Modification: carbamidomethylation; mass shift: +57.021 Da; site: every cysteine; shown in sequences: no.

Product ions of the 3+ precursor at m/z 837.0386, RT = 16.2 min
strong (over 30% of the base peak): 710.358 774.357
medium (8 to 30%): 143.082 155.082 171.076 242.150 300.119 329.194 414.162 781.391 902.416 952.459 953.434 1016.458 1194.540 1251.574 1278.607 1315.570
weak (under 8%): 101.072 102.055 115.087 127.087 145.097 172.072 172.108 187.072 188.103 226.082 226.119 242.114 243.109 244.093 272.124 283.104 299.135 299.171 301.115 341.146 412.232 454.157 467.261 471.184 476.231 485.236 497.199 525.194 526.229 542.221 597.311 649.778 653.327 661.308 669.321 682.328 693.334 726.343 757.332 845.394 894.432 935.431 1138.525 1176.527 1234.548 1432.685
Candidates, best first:
* GDAGP(ox)AGPKGEPGSP(ox)GENGAP(ox)GQM(ox)GPR - unlikely, 35%
Fragment annotation: 101.072: imm Q, 102.055: imm E, 226.082: b3-H2O, 226.119: internal AGP, 242.114: internal AGP(ox), 243.109: internal NGA, 244.093: b3, 283.104: b4-H2O, 299.135: internal P(ox)GQ, 300.119: internal P(ox)GE, 301.115: b4, 329.194: y3, 341.146: internal GEPG, 412.232: y4-CH4SO, 414.162: b5, 467.261: internal P(ox)AGPK, 471.184: internal P(ox)GENG, 476.231: y4, 542.221: b7, 597.311: y6-CH4SO, 649.778: y13-NH3++, 661.308: y6, 710.358: y7-CH4SO, 757.332: y7-NH3, 774.357: y7, 781.391: y8-CH4SO, 845.394: y8, 902.416: y9, 935.431: b11-H2O, 952.459: y10-CH4SO, 953.434: b11, 1016.458: y10, 1138.525: y12-CH4SO, 1176.527: b14-H2O, 1194.540: b14, 1251.574: y13-CH4SO, 1315.570: y13

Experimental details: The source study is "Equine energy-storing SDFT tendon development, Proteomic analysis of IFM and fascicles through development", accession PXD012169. The material is from Equus caballus. Recorded for this sample: material: superficial digital flexor tendon fascicles; time: 0-1 month. Peptides were generated by digestion with trypsin. Spectra were acquired on Q Exactive.